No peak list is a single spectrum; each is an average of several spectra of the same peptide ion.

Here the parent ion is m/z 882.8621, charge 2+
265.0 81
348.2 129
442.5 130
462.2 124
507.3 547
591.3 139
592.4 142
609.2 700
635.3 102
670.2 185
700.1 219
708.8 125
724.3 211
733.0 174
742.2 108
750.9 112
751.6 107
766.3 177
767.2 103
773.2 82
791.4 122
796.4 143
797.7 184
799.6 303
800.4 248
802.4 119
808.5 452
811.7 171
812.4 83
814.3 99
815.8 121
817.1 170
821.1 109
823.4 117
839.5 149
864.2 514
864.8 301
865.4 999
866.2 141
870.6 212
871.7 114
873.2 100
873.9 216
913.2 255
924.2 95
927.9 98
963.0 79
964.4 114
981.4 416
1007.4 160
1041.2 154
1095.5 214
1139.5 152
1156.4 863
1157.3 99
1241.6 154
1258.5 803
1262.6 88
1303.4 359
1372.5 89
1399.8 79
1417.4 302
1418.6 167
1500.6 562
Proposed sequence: TVFNFDQENYNQDM, almost certain, 99%
Intensity explained: 48%; Cleavages seen: 10 of 13
Annotated peaks: 265.0 is y2; 348.2 is b3; 462.2 is b4; 507.3 is y4; 591.3 is b5-H2O; 609.2 is b5; 670.2 is y5; 724.3 is b6; 766.3 is y6-H2O; 873.9 is precursor-H2O++; 913.2 is y7; 964.4 is b8-NH3; 981.4 is b8; 1041.2 is y8; 1095.5 is b9; 1156.4 is y9; 1157.3 is y9 isotope; 1258.5 is b10; 1303.4 is y10; 1372.5 is b11; 1417.4 is y11; 1500.6 is b12

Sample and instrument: The sample originates from Plasmodium falciparum. The fragmentation method was CID. Fragment m/z values are accurate only to about 0.5.